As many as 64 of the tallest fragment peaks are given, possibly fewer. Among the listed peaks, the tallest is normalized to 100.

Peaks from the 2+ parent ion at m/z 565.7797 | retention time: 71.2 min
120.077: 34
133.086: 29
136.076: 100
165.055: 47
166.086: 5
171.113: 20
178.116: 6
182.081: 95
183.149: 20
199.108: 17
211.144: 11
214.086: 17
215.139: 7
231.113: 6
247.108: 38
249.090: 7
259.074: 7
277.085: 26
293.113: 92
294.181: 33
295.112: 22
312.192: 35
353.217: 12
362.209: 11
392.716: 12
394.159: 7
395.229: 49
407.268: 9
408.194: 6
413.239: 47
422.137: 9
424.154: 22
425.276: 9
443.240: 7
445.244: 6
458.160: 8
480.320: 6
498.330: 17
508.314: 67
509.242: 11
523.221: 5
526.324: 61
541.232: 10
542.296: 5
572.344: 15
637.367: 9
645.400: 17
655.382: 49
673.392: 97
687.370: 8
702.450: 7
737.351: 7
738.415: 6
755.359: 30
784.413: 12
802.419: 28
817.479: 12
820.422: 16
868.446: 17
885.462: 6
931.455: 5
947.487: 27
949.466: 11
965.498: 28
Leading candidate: TPITIFM(ox)EY
Posterior probability: 0.95
Alternative assignments: -
Modified residues: oxidation on M7
Elemental formula: C53H79N9O16S
Monoisotopic mass: 1129.5365 Da
Precursor error: +7.3 ppm
Intensity explained: 76%
Taxon: Homo sapiens
Order not fixed by the main ion series: T1-P2
What each peak is: {"imm(Y)": 136.08, "a2": 171.11, "y1": 182.08, "internal-PI-CO": 183.15, "b2": 199.11, "internal-PI": 211.14, "internal-IT": 215.14, "internal-M(ox)E-CO": 249.09, "internal-M(ox)E-H2O": 259.07, "internal-M(ox)E": 277.09, "y2-H2O": 293.11, "b3-H2O": 294.18, "internal-FM(ox)": 295.11, "b3": 312.19, "internal-TIF": 362.21, "y3-CH4SO": 394.16, "b4-H2O": 395.23, "internal-IFM(ox)": 408.19, "b4": 413.24, "internal-FM(ox)E": 424.15, "internal-PITI": 425.28, "y3": 458.16, "a5": 498.33, "b5-H2O": 508.31, "internal-TIFM(ox)": 509.24, "b5": 526.32, "y4-CH4SO": 541.23, "internal-PITIF": 572.34, "a6": 645.40, "b6-H2O": 655.38, "b6": 673.39, "y6-CH4SO": 755.36, "b7-H2O": 802.42, "b7": 820.42, "y7-CH4SO": 868.45, "b8-H2O": 931.46, "b8": 949.47, "y8-CH4SO": 965.50}

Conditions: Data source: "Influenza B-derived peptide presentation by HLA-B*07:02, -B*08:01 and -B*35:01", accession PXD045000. The sample was sourced from Homo sapiens. Sample details: strain: C1R.B*35:01; material: B-lymphoblastoid cells; genotype: transfected with HLA-B*35:01; treatment: uninfected; extract: HLA class I peptides immunopurified with W6/32 antibody; fraction: pool 1. No digest: the peptides were measured without adding a protease. The measurements were made on Q Exactive.